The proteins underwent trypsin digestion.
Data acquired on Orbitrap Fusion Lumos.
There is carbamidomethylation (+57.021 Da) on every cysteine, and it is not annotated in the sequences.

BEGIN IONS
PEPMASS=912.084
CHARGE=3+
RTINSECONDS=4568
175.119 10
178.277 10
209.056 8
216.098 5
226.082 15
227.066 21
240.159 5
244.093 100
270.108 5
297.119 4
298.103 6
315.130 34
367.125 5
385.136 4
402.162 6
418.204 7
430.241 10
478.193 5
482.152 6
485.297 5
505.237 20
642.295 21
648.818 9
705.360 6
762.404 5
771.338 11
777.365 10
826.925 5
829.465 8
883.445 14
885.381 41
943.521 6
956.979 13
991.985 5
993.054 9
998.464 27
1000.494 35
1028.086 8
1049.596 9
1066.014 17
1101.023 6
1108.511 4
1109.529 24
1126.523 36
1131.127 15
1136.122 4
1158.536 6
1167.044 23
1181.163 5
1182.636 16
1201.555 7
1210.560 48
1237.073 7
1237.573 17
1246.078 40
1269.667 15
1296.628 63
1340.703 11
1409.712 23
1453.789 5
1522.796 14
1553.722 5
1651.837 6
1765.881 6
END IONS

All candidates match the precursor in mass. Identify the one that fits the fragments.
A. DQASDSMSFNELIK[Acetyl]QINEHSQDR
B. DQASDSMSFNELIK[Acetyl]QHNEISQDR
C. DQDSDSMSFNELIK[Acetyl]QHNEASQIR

DQASDSMSFNELIK[Acetyl]QINEHSQDR (A). Matches among the b and y ions: 26 for A, 23 for B and 3 for C.

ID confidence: 90%
Fragment ions: 175.119 (y1+) | 418.204 (y3+) | 505.237 (y4+) | 642.295 (y5+) | 771.338 (y6+) | 885.381 (y7+) | 998.464 (y8+) | 1126.523 (y9+) | 1296.628 (y10+) | 648.818 (y10++) | 1409.712 (y11+) | 705.360 (y11++) | 1522.796 (y12+) | 1651.837 (y13+) | 1765.881 (y14+) | 883.445 (y14++) | 956.979 (y15++) | 1000.494 (y16++) | 1066.014 (y17++) | 1109.529 (y18++) | 1167.044 (y19++) | 1210.560 (y20++) | 1246.078 (y21++) | 244.093 (b2+) | 315.130 (b3+) | 402.162 (b4+) | 1108.511 (y9-H2O+) | 991.985 (y16-NH3++) | 1101.023 (y18-NH3++) | 1158.536 (y19-NH3++) | 1201.555 (y20-H2O++) | 1237.073 (y21-H2O++) | 1237.573 (y21-NH3++) | 226.082 (b2-H2O+) | 227.066 (b2-NH3+) | 297.119 (b3-H2O+) | 298.103 (b3-NH3+) | 385.136 (b4-NH3+) | 216.098 (a2+) | 478.193 (int(SFNE))